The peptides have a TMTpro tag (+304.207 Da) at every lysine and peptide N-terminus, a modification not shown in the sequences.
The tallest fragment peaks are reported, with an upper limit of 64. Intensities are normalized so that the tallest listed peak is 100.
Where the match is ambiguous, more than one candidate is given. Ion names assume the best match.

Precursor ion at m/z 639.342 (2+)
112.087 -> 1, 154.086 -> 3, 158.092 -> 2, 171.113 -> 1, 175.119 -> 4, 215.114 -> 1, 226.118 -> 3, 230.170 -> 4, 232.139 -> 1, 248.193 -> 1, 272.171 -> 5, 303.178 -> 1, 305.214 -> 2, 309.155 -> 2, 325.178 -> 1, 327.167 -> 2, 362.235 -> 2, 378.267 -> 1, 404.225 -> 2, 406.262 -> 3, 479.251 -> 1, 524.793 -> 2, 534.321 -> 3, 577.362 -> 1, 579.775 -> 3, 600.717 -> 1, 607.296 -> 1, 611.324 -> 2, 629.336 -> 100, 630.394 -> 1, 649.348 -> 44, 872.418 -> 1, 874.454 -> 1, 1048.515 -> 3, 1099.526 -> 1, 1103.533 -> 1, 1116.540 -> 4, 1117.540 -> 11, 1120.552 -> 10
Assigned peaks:
ion	m/z
y1 +R	175.119
y2 +G	232.139
y3 +A	303.178
y4 +T	404.225
y6 +PQ	629.336
y8 +QD	872.418
b1 +T	406.262
b2 +Q	534.321
b3 +D	649.348
b5 +PQ	874.454
y1-NH3	158.092
y2-NH3	215.114
y6-H2O	611.324
a1	378.267
PQ internal	226.118
PQT-H2O internal	309.155
PQT internal	327.167
imm R-NH3	112.087
intact tag	305.214
Interpretation: TQDPQTAGR (confidence 99%)
Formula: C46[13C]7H89N15[15N]2O19 | Calculated mass: 1276.6696 Da | Share of listed intensity explained: 75% | Backbone bonds with an ion: 7 of 8 | From protein: Zinc finger CCCH-type antiviral protein 1 (Zc3hav1, Q3UPF5) | Location: 435-443 | Taxon: Mus musculus | Neutral mass: 1276.669 Da | Residues the ladder does not order: P4-Q5

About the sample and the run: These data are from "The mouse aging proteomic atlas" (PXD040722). Sampled organism(s): Mus musculus. Recorded for this sample: strain: C57BL/6J; genotype: wild type; mixed in run: ages 6, 15, 24 and 30 months. The digestion used trypsin. Instrument used: Orbitrap Fusion Lumos.